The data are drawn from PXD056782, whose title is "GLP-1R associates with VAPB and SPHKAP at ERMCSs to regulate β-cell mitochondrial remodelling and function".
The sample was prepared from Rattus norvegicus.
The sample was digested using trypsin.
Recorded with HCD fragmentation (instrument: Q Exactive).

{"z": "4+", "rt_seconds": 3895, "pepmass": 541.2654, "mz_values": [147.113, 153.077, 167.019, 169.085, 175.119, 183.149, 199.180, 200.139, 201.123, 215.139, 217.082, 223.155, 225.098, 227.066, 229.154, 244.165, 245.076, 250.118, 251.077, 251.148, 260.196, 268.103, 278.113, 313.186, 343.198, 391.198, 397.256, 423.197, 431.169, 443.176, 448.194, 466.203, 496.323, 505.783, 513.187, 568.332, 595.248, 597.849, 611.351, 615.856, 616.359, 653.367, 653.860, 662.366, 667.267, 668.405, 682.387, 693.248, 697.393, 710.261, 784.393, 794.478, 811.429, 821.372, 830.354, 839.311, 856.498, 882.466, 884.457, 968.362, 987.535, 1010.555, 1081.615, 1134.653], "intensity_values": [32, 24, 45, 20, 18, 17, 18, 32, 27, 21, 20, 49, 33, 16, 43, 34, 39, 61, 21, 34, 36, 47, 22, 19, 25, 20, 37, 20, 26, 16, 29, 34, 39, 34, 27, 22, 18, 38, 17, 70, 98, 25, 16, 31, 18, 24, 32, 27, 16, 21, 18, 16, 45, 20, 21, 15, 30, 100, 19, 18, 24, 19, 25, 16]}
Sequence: (carb)-HSPTEDEEIAKAEADVHIK (65%); none of these (35%)
Neutral mass: 2161.032 Da
Annotation: y1+ = 147.113, y2+ = 260.196, y3+ = 397.256, y4+ = 496.323, y5+ = 611.351, y6+ = 682.387, y7+ = 811.429, y8+ = 882.466, y9+ = 1010.555, y9++ = 505.783, y11++ = 597.849, y12++ = 662.366, y14++ = 784.393, b2+ = 268.103, b4+ = 466.203, b5+ = 595.248, b7+ = 839.311, b8+ = 968.362, y12-H2O++ = 653.367, y12-NH3++ = 653.860, b4-H2O+ = 448.194, a1+ = 153.077, int(ADVH) = 423.197, int(PTED) = 443.176